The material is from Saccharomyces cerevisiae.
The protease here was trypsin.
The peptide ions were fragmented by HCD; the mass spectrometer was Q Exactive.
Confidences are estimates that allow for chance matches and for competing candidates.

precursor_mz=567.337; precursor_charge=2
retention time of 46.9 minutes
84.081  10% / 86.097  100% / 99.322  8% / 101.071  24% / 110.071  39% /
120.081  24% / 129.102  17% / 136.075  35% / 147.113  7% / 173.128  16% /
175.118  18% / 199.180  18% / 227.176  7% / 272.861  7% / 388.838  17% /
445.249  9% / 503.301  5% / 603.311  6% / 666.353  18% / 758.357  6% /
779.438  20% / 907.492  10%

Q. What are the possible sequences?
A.
* LLQLYLNTR - 99%

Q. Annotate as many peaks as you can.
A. {"imm L/I": 86.097, "imm Y": 136.075, "imm Q": 101.071, "y6": 779.438, "a2": 199.180, "y1": 175.118, "y5": 666.353, "y7": 907.492, "y7-H2O^2+": 445.249, "b2": 227.176, "y4": 503.301}

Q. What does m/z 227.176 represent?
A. You are looking at b2 at m/z 227.176, which corresponds to the first 2 residues (LL), charge 1+.